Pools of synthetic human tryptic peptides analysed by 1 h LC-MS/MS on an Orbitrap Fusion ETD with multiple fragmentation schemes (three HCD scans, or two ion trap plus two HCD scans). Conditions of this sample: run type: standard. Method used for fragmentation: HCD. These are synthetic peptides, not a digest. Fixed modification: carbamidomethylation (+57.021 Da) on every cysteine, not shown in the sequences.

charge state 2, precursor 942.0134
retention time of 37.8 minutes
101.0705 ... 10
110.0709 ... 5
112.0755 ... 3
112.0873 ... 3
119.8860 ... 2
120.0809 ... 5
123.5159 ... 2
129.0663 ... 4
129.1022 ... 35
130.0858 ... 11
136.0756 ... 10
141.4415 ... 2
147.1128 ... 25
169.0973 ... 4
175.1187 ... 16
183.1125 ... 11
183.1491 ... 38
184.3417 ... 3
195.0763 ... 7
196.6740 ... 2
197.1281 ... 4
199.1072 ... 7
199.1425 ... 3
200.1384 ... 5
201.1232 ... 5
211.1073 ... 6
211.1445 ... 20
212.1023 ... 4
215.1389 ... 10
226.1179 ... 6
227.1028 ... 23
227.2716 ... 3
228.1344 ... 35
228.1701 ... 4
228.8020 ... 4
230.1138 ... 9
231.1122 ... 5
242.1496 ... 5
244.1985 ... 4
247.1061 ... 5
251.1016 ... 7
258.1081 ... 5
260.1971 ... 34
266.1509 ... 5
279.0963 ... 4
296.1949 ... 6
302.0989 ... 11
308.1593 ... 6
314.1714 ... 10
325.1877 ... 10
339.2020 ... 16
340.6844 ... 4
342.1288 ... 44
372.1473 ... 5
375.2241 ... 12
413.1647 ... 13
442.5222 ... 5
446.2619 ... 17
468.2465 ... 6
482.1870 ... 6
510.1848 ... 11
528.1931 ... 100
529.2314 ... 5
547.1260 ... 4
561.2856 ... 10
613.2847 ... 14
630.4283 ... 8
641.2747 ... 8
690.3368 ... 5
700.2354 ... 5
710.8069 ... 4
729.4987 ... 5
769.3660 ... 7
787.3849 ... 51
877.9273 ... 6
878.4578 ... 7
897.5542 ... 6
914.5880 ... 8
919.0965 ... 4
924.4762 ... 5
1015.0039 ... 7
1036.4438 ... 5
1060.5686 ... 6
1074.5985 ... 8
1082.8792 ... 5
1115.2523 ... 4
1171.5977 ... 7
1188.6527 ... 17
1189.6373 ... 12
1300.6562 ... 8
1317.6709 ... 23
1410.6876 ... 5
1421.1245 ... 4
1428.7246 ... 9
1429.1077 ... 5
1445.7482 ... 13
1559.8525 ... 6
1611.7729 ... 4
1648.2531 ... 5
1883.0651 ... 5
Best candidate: LNPLQENCNAVRLTLK - 0.99
Molecular formula: C80H139N25O25S
Calculated mass: 1882.0095 Da
Mass error: +1.5 ppm
Matched intensity: 27%
Cleavages seen: 9 of 15
Measured neutral mass: 1882.012 Da
Fragment ions: 147.1128: y1, 260.1971: y2, 630.4283: y5, 729.4987: y6, 914.5880: y8, 1188.6527: y10, 1445.7482: y12, 228.1344: b2, 325.1877: b3, 129.1022: y1-H2O, 130.0858: y1-NH3, 897.5542: y8-NH3, 1300.6562: y11-NH3, 1428.7246: y12-NH3, 211.1073: b2-NH3, 308.1593: b3-NH3, 200.1384: a2, 339.2020: internal PLQ, 468.2465: internal PLQE, 101.0705: immonium Q, 112.0873: immonium R-NH3